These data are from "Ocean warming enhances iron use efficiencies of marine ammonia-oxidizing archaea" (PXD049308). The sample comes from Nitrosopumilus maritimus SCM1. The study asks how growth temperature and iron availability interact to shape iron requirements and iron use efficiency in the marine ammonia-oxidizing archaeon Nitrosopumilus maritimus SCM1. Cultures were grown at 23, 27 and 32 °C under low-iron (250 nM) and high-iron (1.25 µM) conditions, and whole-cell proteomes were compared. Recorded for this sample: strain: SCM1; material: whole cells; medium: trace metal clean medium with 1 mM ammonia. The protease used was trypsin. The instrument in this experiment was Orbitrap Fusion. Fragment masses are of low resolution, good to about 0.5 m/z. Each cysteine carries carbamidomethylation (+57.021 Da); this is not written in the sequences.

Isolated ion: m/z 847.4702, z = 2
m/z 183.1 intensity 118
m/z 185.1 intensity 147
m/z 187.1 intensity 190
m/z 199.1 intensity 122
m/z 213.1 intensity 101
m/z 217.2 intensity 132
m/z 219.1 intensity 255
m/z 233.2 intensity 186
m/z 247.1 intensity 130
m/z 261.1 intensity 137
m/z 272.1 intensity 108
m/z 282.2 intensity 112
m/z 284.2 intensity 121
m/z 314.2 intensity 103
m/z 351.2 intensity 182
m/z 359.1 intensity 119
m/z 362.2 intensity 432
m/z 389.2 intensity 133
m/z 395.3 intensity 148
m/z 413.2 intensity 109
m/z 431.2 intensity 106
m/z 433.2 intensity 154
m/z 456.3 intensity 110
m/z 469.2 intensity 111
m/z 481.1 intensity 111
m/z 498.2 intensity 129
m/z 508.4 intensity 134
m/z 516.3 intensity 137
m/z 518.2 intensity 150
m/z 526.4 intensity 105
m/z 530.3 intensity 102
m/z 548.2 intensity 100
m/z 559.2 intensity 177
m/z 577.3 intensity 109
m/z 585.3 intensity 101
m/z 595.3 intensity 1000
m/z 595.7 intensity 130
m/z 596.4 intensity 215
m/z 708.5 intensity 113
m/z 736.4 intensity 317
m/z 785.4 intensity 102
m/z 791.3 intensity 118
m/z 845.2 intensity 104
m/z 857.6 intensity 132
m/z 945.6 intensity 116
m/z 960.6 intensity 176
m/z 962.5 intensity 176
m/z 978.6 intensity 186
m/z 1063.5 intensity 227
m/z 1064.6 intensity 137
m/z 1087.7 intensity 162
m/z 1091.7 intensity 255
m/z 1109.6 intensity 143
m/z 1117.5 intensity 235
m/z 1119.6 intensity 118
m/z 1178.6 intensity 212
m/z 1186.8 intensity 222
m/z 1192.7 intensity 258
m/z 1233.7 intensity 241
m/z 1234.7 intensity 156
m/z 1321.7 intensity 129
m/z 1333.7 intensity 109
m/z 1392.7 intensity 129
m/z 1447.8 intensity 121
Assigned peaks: {"y3": 351.2, "y4": 498.2, "y5": 595.3, "y6": 708.5, "y9": 1063.5, "y11": 1233.7, "y13": 1447.8, "b2": 247.1, "b3": 362.2, "b5": 518.2, "y2-NH3": 187.1, "y5-H2O": 577.3, "b11-H2O": 1178.6, "a2": 219.1, "a4": 433.2, "y9 M+1": 1064.6, "y11 M+1": 1234.7}
Suggested sequence: FVDVGINQLIPFFGK (prob. 0.99)
Molecular formula: C83H124N18O20 | Error: +1.1 ppm | Backbone bonds with an ion: 9 of 14 | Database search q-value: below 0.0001 | From protein: RNA methyltransferase protein (Nmar_0810, A9A5J5) | Species: Nitrosopumilus maritimus